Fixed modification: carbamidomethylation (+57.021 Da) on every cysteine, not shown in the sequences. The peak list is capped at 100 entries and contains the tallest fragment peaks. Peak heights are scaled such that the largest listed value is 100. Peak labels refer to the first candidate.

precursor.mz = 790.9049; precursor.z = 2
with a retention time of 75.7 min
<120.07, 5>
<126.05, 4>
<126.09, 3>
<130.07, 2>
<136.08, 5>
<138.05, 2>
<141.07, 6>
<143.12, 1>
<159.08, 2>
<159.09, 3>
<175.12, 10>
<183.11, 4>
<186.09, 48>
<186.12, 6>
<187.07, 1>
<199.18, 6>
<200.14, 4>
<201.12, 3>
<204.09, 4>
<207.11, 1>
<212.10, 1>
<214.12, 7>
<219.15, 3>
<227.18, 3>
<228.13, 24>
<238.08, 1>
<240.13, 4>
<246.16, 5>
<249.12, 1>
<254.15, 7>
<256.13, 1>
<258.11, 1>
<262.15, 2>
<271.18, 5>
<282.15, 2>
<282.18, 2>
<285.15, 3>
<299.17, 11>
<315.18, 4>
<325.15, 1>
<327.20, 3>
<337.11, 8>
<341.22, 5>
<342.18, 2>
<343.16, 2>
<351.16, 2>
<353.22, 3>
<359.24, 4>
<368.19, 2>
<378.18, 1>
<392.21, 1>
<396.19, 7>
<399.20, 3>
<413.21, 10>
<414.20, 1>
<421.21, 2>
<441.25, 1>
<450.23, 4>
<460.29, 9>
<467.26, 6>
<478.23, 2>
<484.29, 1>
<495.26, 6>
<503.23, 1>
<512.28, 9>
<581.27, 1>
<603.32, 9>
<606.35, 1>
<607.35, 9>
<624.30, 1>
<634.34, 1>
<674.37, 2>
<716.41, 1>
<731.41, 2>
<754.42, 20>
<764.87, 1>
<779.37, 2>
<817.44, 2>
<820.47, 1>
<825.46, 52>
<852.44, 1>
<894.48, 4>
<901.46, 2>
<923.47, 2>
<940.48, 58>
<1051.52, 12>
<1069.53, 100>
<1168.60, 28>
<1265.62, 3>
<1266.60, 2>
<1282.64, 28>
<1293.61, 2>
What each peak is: y_9 at 1069.53, y_8 at 940.48, y_7 at 825.46, b_2 at 186.09, y_11 at 1282.64, y_10 at 1168.60, int(NI) at 228.13, y_6 at 754.42, y_9-H2O at 1051.52, b_3 at 299.17, b_4 at 413.21, y_1 at 175.12, b_5 at 512.28, y_4 at 460.29, y_5 at 607.35, b_4-NH3 at 396.19, int(NV) at 214.12, int(NV-CO) at 186.12, b_5-NH3 at 495.26, y_2 at 246.16, a_3 at 271.18, int(NI-CO) at 200.14, y_3 at 359.24, y_11-NH3 at 1265.62, int(INV) at 327.20, b_3-NH3 at 282.15, y_8-NH3 at 923.47, int(NIN) at 342.18, int(NVE) at 343.16, int(N(deam)A-CO) at 159.08, int(N(deam)A) at 187.07, int(NINV) at 441.25, int(NVE-H2O) at 325.15, a_5 at 484.29, b_6-NH3 at 624.30, int(FT) at 249.12
Top candidate: ANINVEN(deam)AFFTLAR, probability 99%
Matched intensity: 76%
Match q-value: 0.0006

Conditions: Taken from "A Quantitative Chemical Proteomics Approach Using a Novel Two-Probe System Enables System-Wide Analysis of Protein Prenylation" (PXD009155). Species listed for the study: Homo sapiens and Mus musculus. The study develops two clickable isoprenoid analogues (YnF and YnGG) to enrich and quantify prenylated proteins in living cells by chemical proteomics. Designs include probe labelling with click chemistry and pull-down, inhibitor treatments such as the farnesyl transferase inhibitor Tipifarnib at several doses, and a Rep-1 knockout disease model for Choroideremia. Cleavage enzyme: trypsin. Spectra from Q Exactive.